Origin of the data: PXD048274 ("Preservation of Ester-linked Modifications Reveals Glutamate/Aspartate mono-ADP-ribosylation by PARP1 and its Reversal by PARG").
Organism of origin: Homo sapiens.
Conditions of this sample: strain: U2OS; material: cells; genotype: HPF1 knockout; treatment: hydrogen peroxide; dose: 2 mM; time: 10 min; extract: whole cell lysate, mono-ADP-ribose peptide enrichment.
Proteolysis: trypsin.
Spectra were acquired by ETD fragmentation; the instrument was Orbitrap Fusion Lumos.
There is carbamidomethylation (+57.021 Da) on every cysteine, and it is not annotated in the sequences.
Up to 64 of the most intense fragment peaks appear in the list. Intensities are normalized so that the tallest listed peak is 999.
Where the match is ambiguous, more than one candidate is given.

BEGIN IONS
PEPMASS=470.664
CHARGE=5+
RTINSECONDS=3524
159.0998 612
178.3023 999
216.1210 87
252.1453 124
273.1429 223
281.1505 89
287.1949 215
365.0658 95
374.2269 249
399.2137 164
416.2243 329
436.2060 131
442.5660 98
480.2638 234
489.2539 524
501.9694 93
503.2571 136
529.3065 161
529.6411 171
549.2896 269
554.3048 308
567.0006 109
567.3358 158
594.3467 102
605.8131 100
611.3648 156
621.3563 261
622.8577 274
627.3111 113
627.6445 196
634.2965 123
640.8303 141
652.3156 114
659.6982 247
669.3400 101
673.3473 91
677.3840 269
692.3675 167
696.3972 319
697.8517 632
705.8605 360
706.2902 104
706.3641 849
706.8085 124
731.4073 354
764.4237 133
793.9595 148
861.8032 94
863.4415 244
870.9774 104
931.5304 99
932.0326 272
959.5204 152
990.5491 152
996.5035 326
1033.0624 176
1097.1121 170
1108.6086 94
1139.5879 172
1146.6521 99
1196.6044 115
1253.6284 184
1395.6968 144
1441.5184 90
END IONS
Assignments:
  159.0998 z1
  252.1453 c2
  287.1949 z2
  374.2269 z3
  399.2137 c3
  480.2638 c8^2+
  489.2539 z4
  529.3065 c14^3+
  529.6411 c14^3+ isotope
  554.3048 z9^2+
  567.0006 c15^3+
  567.3358 c15^3+ isotope
  611.3648 c5
  621.3563 c16^3+
  652.3156 z5
  659.6982 c17^3+
  696.3972 z12^2+
  731.4073 c19^3+
  931.5304 c16^2+
  959.5204 c8
  1108.6086 z9+H
Peptide: HPFIVNHPKVGRVSIYDSKR
Match confidence: 99%
Mods: none | Share of listed intensity explained: 35% | Backbone bonds with an ion: 11 of 19 | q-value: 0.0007 | Protein's organism: Homo sapiens | Precursor neutral mass: 2348.284 Da | Order not shown by the fragments: H1-P2, I4-V5, N6-P8, K9-G11, R12-S14